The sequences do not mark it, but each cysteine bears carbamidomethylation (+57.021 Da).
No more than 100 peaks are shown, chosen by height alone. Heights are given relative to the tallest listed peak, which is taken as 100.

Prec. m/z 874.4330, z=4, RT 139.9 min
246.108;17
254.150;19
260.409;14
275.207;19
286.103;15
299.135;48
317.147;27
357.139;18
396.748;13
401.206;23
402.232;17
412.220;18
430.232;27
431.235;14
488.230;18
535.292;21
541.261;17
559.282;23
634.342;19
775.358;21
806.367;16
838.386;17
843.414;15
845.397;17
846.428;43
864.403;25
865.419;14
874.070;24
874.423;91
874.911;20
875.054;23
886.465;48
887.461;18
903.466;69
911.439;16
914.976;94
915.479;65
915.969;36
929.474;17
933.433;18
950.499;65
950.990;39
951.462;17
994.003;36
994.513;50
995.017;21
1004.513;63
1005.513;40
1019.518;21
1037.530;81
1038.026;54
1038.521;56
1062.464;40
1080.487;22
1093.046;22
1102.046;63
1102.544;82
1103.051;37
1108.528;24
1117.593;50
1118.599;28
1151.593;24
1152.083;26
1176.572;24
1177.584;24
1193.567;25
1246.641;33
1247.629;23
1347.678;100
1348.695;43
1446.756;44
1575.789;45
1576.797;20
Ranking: {"SASAIESFASELVESSAGPVEVTELTGPDVMEKK": "very strong, 99%"}
Theoretical neutral mass: 3493.7022 Da | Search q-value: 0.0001 | Protein match: Protein disulfide-isomerase 2-3 (PDIL2-3, O48773) | Protein's organism: Arabidopsis thaliana | Order not shown by the fragments: S1-S3, S7-A9, P19-V20, P28-V30, M31-E32
Explained peaks: b(3) at 246.108, GPV internal at 254.150, y(2) at 275.207, b(4)-H2O at 299.135, b(4) at 317.147, SAIE internal at 401.206, b(5)-H2O at 412.220, b(5) at 430.232, b(5) iso1 at 431.235, y(4) at 535.292, b(6)-H2O at 541.261, b(6) at 559.282, b(8)-H2O at 775.358, y(7) at 846.428, b(9) at 864.403, y(16)(2+) at 886.465, y(8) at 903.466, y(17)(2+) at 914.976, y(17)(2+) iso1 at 915.479, b(10)-H2O at 933.433, y(18)(2+) at 950.499, b(10) at 951.462, y(19)(2+) at 994.003, y(19)(2+) iso1 at 994.513, y(19)(2+) iso2 at 995.017, y(9) at 1004.513, y(9) iso1 at 1005.513, y(20)(2+) at 1037.530, y(20)(2+) iso1 at 1038.026, y(20)(2+) iso2 at 1038.521, b(11)-H2O at 1062.464, b(11) at 1080.487, y(21)-H2O(2+) at 1093.046, y(21)(2+) at 1102.046, y(21)(2+) iso1 at 1102.544, y(21)(2+) iso2 at 1103.051, y(10) at 1117.593, y(10) iso1 at 1118.599, y(22)(2+) at 1151.593, b(12) at 1193.567, y(11) at 1246.641, y(12) at 1347.678, y(13) at 1446.756, y(14) at 1575.789, y(14) iso1 at 1576.797

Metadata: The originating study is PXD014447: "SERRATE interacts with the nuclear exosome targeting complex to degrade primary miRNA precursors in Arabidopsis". Sample source (organism): Arabidopsis thaliana. Peptides were produced with trypsin as the protease. The mass spectrometer was Q Exactive.